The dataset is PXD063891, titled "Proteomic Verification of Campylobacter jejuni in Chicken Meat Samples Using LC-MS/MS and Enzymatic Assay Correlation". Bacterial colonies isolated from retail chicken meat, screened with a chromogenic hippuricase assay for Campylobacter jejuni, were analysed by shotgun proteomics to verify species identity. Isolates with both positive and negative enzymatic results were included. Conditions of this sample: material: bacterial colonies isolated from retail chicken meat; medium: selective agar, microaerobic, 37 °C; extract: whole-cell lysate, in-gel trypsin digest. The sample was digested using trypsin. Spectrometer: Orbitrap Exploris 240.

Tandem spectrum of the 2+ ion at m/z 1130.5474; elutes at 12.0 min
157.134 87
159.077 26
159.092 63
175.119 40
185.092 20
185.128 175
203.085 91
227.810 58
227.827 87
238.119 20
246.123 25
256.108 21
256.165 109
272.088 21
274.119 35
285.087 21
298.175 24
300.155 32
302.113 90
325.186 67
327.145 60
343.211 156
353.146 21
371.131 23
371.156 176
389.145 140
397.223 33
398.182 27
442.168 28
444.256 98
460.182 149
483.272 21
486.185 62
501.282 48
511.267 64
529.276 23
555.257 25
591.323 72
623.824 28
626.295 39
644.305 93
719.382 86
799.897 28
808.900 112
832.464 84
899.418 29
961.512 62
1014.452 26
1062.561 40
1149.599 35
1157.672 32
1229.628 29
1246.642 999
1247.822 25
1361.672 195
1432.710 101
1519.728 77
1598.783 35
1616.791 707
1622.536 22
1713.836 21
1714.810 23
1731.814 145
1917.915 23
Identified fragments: a2+ 157.134, int AS 159.077, W immonium 159.092, y1+ 175.119, int PS 185.092, b2+ 185.128, int SW-CO 246.123, int SW-H2O 256.108, b3+ 256.165, int SW 274.119, int WD 302.113, b4-H2O+ 325.186, y3+ 343.211, int DPSA 371.156, int SWD 389.145, y4+ 444.256, int ASWD 460.182, a5+ 501.282, b5-H2O+ 511.267, b5+ 529.276, y5+ 591.323, y11++ 623.824, b6-H2O+ 626.295, b6+ 644.305, y6+ 719.382, y15-H2O++ 799.897, y15++ 808.900, y7+ 832.464, b9+ 899.418, y8+ 961.512, b10+ 1014.452, y9+ 1062.561, y10+ 1149.599, y11-NH3+ 1229.628, y11+ 1246.642, y12+ 1361.672, y13+ 1432.710, y14+ 1519.728, y15-H2O+ 1598.783, y15+ 1616.791, y16-NH3+ 1714.810, y16+ 1731.814
Top candidate: ALASWDPSADPSTEIQFTPAR - 99%
Modifications: none; Molecular formula: C100H150N26O34; Theoretical neutral mass: 2259.0808 Da; Precursor error: -0.2 ppm; Explained intensity: 86%; Bond coverage: 17 of 20; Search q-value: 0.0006; Residues the ladder does not order: A1-L2, S4-W5, P19-A20